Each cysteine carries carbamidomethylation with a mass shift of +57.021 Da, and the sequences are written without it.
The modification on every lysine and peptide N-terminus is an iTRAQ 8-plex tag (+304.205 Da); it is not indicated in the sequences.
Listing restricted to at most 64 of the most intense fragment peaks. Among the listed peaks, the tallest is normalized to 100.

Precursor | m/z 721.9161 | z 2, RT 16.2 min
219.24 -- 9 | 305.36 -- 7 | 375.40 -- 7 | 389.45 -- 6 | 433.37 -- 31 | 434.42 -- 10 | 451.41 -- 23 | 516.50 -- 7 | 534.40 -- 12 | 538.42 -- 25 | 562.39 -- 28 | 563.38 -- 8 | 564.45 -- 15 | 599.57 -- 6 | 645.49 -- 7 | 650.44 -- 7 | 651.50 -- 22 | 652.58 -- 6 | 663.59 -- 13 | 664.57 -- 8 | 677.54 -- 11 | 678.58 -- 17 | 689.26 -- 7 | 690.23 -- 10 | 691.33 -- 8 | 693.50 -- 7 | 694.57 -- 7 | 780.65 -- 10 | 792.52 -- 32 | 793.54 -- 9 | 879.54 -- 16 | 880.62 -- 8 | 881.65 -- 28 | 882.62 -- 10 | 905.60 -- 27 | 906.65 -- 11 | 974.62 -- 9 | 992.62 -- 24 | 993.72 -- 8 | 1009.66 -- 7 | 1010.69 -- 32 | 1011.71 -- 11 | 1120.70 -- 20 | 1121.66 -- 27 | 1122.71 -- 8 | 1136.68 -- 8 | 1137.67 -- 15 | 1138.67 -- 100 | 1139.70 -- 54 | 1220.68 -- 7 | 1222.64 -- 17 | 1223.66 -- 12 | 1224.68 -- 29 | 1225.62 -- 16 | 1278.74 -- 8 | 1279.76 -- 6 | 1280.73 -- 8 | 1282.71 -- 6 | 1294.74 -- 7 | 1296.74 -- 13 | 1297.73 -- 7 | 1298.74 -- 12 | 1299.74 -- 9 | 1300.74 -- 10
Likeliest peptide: QETEISK
How sure: almost certain, 99%
Formula: C48[13C]14H107N15[15N]2O21
Backbone bonds with an ion: 6 of 6
Protein: Adaptin ear-binding coat-associated protein 1 (Necap1, P69682)
Position in protein: 132-138
Residues the ladder does not order: none
Annotation:
- y1, 451.41
- y2, 538.42
- y3, 651.50
- y4, 780.65
- y5, 881.65
- y6, 1010.69
- b1, 433.37
- b2, 562.39
- b3, 663.59
- b4, 792.52
- b5, 905.60
- b6, 992.62
- b3-H2O, 645.49
- b6-H2O, 974.62
- a2, 534.40
- b2 iso1, 563.38
- y3 iso1, 652.58
- b4 iso1, 793.54
- y5 iso1, 882.62
- b5 iso1, 906.65
- b6 iso1, 993.72
- y6 iso1, 1011.71

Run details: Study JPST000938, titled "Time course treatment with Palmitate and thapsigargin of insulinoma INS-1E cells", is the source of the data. The sample was prepared from Rattus rattus. Proteins were subjected to digestion with trypsin. Fragmentation was carried out by CID, with LTQ Orbitrap Velos as the instrument. Fragment tolerance: 0.5 m/z.